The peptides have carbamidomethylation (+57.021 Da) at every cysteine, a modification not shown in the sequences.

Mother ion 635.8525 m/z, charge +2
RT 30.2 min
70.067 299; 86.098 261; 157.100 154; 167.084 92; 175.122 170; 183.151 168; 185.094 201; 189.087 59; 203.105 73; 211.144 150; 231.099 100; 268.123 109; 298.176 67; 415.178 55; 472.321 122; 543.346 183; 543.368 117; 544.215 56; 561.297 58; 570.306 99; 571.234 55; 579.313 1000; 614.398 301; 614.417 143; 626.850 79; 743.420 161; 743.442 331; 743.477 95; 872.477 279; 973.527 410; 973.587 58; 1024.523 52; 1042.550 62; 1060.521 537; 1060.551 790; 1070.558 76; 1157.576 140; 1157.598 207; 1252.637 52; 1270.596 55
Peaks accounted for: 175.12 = y1 +R; 472.32 = y4 +ALL; 543.37 = y5 +A; 614.40 = y6 +A; 743.44 = y7 +E; 872.48 = y8 +E; 973.53 = y9 +T; 1060.55 = y10 +S; 1157.60 = y11 +P; 579.31 = y11²⁺; 211.14 = b2 +IP; 298.18 = b3 +S; 1042.55 = y10-H2O; 570.31 = y11-H2O²⁺; 183.15 = a2; 626.85 = prec-H2O²⁺; 185.09 = internal PS; 189.09 = internal ST; 231.10 = internal TE; 70.07 = imm. P; 86.10 = imm. L/I
Call: IPSTEEAAALLR - 0.99
Elemental formula: C55H95N15O19 | Calculated monoisotopic mass: 1269.6929 Da | Share of listed intensity explained: 70% | Bonds covered: 9 of 11 | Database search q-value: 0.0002 | Source protein: 5-methyltetrahydropteroyltriglutamate--homocysteine methyltransferase (metE, A0ABN8VG45) | Location: 713-724 | Species: Streptomyces globisporus

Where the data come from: In terms of species, the sample is from Streptomyces globisporus. Conditions of this sample: material: mycelium; setting: rhizosphere isolate of wild medicinal plants; medium: ISP-4 broth; time: 3 days growth; extract: intracellular proteins, tryptic digest. Proteins were cut into peptides with trypsin. MS/MS acquired on TripleTOF 5600.